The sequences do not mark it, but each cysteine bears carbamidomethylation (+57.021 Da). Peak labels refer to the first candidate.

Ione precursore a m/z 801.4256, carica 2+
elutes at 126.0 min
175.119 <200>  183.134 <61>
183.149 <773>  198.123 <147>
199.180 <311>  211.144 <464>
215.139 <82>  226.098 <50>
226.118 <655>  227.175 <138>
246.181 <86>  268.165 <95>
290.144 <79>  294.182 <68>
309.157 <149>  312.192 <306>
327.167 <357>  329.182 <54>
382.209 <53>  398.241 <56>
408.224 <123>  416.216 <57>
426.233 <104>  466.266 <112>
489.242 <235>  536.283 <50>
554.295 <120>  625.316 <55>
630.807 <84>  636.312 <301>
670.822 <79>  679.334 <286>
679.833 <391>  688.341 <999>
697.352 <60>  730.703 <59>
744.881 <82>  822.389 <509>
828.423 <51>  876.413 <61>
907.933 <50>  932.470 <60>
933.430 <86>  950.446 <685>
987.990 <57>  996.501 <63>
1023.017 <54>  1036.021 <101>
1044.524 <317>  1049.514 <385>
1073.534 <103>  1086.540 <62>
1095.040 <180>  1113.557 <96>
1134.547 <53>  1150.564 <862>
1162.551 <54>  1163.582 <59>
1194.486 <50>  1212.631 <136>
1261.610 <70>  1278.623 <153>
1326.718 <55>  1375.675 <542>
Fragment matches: {"175.119": "y1", "183.149": "int(LP-CO)", "198.123": "int(PQ-CO)", "199.180": "a2", "211.144": "int(LP)", "226.118": "int(PQ)", "227.175": "b2", "290.144": "y2", "309.157": "int(PQT-H2O)", "327.167": "int(PQT)", "329.182": "int(QTV)", "426.233": "int(PQTV)", "489.242": "y4", "554.295": "int(PQTVQ)", "630.807": "y10-H2O^2+", "636.312": "y5", "679.334": "y11-H2O^2+", "679.833": "y11-NH3^2+", "688.341": "y11^2+", "744.881": "y12^2+", "822.389": "y6", "933.430": "y7-NH3", "950.446": "y7", "1049.514": "y8", "1150.564": "y9", "1278.623": "y10", "1375.675": "y11"}
Proposed peptides:
- ILPQTVQWFAQDR | high
Precursor mass error: +0.3 ppm | Bond coverage: 11 of 12 | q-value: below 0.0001 | Protein: Phosphoribosylglycinamide formyltransferase (purN, O67023) | Residues: 177-189 | Neutral mass: 1600.837 Da | Order taken from the database: A10-Q11

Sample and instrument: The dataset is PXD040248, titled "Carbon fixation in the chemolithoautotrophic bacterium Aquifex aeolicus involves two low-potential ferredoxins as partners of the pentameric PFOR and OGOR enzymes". This sample is of Aquifex aeolicus origin. The sample: strain: VF5; material: cells; medium: SME mineral medium with H2/CO2 and thiosulfate; time: late exponential phase; extract: soluble fraction. Protease used: trypsin. The peptide ions were fragmented by HCD; the mass spectrometer was Q Exactive.